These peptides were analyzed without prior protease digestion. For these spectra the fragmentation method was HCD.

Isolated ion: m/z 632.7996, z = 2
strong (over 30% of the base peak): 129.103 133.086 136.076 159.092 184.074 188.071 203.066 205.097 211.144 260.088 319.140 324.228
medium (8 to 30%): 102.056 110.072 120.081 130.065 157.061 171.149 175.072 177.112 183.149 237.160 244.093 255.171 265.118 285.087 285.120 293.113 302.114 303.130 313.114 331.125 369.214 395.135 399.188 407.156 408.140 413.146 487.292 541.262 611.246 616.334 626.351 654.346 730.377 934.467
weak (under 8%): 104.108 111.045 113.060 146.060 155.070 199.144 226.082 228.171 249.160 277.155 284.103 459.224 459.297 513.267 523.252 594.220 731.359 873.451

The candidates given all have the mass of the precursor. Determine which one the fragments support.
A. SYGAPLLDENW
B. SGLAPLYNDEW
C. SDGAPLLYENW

Option C, SDGAPLLYENW. How many b and y ions match? 2 for A, 1 for B and 9 for C.

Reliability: 0.99
Fragment matches: imm. E 102.056 | imm. Y 136.076 | imm. W 159.092 | a2 175.072 | b2 203.066 | y1 205.097 | internal DGA 244.093 | b3 260.088 | y2-NH3 302.114 | a4 303.130 | b4-H2O 313.114 | y2 319.140 | internal PLL 324.228 | b4 331.125 | internal YEN 407.156 | internal PLLY 487.292 | a6 513.267 | b6-H2O 523.252 | b6 541.262 | y4-NH3 594.220 | y4 611.246 | internal PLLYE 616.334 | a7 626.351 | b7 654.346 | internal PLLYEN 730.377 | y7 934.467